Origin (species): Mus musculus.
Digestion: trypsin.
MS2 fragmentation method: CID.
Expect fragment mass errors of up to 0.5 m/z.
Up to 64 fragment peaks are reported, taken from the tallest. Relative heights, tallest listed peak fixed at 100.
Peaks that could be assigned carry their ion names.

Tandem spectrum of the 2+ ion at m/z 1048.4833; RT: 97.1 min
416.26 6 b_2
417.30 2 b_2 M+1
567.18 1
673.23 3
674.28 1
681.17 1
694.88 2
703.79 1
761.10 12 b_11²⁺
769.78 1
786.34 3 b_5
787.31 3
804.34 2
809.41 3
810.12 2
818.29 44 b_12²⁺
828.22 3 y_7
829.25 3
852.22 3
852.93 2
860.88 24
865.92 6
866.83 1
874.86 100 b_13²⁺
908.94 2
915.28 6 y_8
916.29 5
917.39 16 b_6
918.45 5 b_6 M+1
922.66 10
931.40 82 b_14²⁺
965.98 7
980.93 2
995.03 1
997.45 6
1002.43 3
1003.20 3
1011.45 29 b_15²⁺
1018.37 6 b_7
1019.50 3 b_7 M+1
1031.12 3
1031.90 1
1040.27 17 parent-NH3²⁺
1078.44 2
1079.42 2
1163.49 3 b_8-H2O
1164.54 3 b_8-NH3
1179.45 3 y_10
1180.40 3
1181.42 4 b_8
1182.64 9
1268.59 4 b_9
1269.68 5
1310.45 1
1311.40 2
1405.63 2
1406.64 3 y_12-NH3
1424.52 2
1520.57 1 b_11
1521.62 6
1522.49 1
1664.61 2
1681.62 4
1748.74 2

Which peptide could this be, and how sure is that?
[+229.1629]-ADQELMTYSHDNIIC[+57.0215]G
Match confidence: 0.99

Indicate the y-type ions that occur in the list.
y7, y8 and y10.

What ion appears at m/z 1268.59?
The m/z 1268.59 peak is b_9, meaning the first 9 residues (ADQELMTYS), charge 1+.